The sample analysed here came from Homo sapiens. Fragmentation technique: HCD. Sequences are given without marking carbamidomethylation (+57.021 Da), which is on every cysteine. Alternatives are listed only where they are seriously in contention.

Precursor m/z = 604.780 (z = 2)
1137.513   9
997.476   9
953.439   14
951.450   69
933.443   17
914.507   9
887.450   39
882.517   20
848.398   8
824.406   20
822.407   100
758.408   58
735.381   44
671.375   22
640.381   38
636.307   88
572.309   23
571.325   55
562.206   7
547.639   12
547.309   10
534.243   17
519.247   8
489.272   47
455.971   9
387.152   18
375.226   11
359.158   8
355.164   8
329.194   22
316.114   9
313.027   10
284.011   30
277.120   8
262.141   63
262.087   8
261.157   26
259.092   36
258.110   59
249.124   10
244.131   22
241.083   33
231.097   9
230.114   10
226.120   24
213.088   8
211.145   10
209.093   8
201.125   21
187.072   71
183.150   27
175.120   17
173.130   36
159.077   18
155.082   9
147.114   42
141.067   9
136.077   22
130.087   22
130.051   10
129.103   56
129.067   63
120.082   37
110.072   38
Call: AGEESVM(ox)NLDK (prob. 99%)
PTMs: oxidation on M7; Formula: C48H81N13O21S; Calculated mass: 1207.5391 Da; Backbone bonds with an ion: 10 of 10; Protein's organism: Homo sapiens; Stretches of unproven order: none
Labelled peaks: 822.407 = y7, 636.307 = y5, 187.072 = GE internal, 951.450 = y8, 129.067 = b2, 262.141 = y2, 258.110 = b3, 758.408 = y7-CH4SO, 129.103 = y1-H2O, 489.272 = y4, 735.381 = y6, 147.114 = y1, 887.450 = y8-CH4SO, 259.092 = EE internal, 241.083 = EE-H2O internal, 572.309 = y5-CH4SO, 130.087 = y1-NH3, 244.131 = y2-H2O, 671.375 = y6-CH4SO, 387.152 = b4, 159.077 = GE-CO internal, 933.443 = y8-H2O, 375.226 = y3, 230.114 = a3, 1137.513 = y10, 316.114 = GEE internal, 231.097 = EE-CO internal, 262.087 = M(ox)N internal, 359.158 = a4